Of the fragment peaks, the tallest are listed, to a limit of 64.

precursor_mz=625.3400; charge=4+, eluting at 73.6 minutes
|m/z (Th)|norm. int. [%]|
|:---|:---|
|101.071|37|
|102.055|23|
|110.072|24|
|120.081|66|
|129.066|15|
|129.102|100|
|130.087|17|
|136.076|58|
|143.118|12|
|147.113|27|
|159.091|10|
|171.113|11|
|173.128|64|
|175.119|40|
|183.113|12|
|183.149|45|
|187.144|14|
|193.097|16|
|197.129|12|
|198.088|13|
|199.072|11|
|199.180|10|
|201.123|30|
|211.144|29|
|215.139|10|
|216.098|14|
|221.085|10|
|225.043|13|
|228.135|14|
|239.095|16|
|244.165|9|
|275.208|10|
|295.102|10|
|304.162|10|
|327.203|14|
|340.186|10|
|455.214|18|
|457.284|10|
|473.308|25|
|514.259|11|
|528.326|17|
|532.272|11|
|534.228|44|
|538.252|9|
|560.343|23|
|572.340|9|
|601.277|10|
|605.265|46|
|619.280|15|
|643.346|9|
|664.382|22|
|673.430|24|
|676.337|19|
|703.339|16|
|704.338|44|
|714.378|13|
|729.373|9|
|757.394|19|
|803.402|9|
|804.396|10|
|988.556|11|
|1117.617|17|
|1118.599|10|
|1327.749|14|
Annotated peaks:
147.113  y1
275.208  y2
473.308  y4
560.343  y5
673.430  y6
988.556  y9
1117.617  y10
1327.749  y12
664.382  y12(2+)
201.123  b2
457.284  b4
714.378  b6
129.102  y1-18
130.087  y1-17
183.113  b2-18
804.396  b14-18(2+)
173.128  a2
327.203  int PTK
340.186  int EPL
455.214  int PLED
514.259  int KQEQ
101.071  immonium Q
102.055  immonium E
Hits: {"TVKQEQINTEPLEDTVLSPTKK": "99%"}
Molecular formula: C108H184N28O39 | Calculated mass: 2497.3275 Da | Mass error: +1.3 ppm | Matched intensity: 41% | Bond coverage: 11 of 21 | Protein match: DNA-directed RNA polymerase I subunit RPA34 (POLR1G, O15446) | Position in protein: 268-289 | Taxon: Homo sapiens | Precursor neutral mass: 2497.331 Da | Residues the ladder does not order: T1-V2, K3-Q4, E5-Q6, I7-E10, P11-L12, D14-V16, P19-T20

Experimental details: The sample analysed here came from Homo sapiens. Sample details: strain: primary human umbilical vein endothelial cells (HUVEC); material: cells; extract: nuclear protein fraction; treatment: untreated control; method: Q Exactive, data-dependent label-free. For digestion, trypsin was used. The fragments were produced by HCD.